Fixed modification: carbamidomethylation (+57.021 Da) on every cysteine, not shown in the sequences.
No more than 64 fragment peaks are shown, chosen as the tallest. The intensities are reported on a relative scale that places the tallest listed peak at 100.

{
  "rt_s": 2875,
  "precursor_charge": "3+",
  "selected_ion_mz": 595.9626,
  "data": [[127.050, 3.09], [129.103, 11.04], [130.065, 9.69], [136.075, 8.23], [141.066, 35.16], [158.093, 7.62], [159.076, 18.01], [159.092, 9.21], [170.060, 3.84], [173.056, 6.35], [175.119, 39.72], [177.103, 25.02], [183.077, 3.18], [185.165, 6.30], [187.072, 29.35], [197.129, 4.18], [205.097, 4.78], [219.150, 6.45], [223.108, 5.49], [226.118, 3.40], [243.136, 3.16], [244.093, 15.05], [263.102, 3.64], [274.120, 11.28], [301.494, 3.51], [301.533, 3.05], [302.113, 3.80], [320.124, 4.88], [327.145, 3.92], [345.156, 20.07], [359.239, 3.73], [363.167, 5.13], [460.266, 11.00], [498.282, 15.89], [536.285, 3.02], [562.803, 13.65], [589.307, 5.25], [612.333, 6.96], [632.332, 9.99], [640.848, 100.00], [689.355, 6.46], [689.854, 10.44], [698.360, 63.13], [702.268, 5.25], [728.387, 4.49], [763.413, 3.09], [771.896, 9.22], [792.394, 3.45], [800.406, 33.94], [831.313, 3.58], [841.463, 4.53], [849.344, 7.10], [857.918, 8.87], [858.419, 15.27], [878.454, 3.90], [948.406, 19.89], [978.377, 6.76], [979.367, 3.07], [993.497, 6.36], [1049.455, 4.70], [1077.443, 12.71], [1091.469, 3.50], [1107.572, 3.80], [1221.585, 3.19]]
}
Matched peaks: 175.119 is y1 +R, 460.266 is y3 +WV, 589.307 is y4 +E, 498.282 is y7^2+ +HLR, 562.803 is y8^2+ +E, 612.333 is y9^2+ +V, 640.848 is y10^2+ +G, 698.360 is y11^2+ +D, 771.896 is y12^2+ +F, 800.406 is y13^2+ +G, 857.918 is y14^2+ +D, 187.072 is b2 +AD, 244.093 is b3 +G, 158.093 is y1-NH3, 728.387 is y5-NH3, 841.463 is y6-NH3, 1107.572 is y8-NH3, 632.332 is y10-NH3^2+, 689.355 is y11-H2O^2+, 689.854 is y11-NH3^2+, 159.076 is a2, 173.056 is internal-DG, 177.103 is internal-GF-CO, 205.097 is internal-GF, 263.102 is internal-FD, 320.124 is internal-DGF, 159.092 is W immonium, 858.419 is y14^2+ 13C
Peptide: ADGFDGVEHLREWVR
Match confidence: almost certain
Modifications: none | Molecular formula: C79H116N24O24 | Mass error: +3.7 ppm | Intensity explained: 66% | Bonds covered: 11 of 14 | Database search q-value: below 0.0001 | Stretches of unproven order: H9-R11, W13-V14

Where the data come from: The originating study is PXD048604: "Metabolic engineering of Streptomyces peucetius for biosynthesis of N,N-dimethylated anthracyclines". The material is from Streptomyces peucetius subsp. caesius. Cleavage enzyme: trypsin. Instrument = Q Exactive HF; fragmentation = HCD.